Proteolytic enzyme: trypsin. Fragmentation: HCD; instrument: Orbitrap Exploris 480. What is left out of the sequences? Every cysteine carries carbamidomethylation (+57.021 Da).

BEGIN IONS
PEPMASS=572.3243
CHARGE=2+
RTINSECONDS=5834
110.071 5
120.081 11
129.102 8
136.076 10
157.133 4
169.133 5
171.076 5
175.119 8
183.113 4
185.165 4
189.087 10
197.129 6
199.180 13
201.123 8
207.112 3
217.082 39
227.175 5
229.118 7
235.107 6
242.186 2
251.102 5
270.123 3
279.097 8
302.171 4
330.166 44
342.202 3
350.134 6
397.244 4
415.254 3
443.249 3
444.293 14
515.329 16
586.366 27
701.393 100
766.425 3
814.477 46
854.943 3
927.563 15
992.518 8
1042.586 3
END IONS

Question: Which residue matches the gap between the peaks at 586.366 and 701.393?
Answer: A gap of 115.027 fits aspartate (D), residue mass 115.027.

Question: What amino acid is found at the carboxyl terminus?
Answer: Arginine, i.e. R.

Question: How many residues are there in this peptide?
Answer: The peptide has 11 residues.

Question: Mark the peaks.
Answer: 701.393 (y7); 814.477 (y8); 330.166 (b3); 217.082 (b2); 586.366 (y6); 515.329 (y5); 927.563 (y9); 444.293 (y4); 199.180 (int LI-CO); 189.087 (a2); 175.119 (y1); 201.123 (int DL-CO); 229.118 (int DL); 227.175 (int LI); 302.171 (a3); 342.202 (int DLI); 1042.586 (y10); 415.254 (a4); 443.249 (b4)

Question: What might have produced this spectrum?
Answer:
1. TDLIDAAGLVR (very strong)

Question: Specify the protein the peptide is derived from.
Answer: Cobalamin biosynthesis protein (cobW, Q1MFF3, Rhizobium johnstonii), residues 185 to 195.

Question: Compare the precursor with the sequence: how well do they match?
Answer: Theoretical m/z 572.3220; mass error +3.9 ppm.

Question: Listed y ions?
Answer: y1, y4, y5, y6, y7, y8, y9 and y10.